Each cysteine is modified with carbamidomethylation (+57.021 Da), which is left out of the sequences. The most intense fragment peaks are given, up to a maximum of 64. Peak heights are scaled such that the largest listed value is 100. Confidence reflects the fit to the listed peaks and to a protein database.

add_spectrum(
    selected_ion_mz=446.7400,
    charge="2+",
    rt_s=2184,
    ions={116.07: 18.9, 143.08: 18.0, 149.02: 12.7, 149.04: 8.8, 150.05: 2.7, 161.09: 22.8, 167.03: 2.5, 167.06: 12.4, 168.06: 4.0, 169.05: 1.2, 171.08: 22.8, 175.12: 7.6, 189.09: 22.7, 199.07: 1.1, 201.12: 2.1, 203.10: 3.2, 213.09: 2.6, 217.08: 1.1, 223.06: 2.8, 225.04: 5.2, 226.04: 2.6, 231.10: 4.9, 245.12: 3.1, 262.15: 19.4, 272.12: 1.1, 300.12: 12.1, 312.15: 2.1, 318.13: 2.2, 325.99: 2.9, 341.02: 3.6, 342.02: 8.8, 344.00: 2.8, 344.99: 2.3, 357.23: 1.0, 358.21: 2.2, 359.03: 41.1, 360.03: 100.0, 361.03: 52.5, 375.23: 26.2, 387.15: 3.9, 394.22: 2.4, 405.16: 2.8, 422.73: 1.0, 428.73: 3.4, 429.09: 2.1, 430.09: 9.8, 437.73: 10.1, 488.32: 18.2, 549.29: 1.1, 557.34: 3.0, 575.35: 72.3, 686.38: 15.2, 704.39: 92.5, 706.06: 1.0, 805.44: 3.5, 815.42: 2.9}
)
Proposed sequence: STESLLSR
Assignment confidence: firm, 99%
Mods: none
Chemical formula: C36H65N11O15
Calculated mass: 891.4662 Da
Mass error: -0.8 ppm
Explained intensity: 54%
From protein: Lymphocyte transmembrane adapter 1 (LAX1, Q8IWV1)
Observed mass: 891.465 Da
Residues whose order the peaks leave open: none
Marked peaks: y1 = 175.12 | y2 = 262.15 | y3 = 375.23 | y4 = 488.32 | y5 = 575.35 | y6 = 704.39 | y7 = 805.44 | b2 = 189.09 | b3 = 318.13 | b4 = 405.16 | y2-NH3 = 245.12 | y3-H2O = 357.23 | y3-NH3 = 358.21 | y5-H2O = 557.34 | y6-H2O = 686.38 | y7-H2O 2+ = 394.22 | b2-H2O = 171.08 | b3-H2O = 300.12 | b4-H2O = 387.15 | a2 = 161.09 | parent-H2O 2+ = 437.73 | internal ES-H2O = 199.07 | internal SL = 201.12 | internal TE-CO = 203.10 | internal TE-H2O = 213.09 | internal ES = 217.08 | internal TE = 231.10

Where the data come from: Sampled organism(s): Homo sapiens. Fragmentation type: HCD.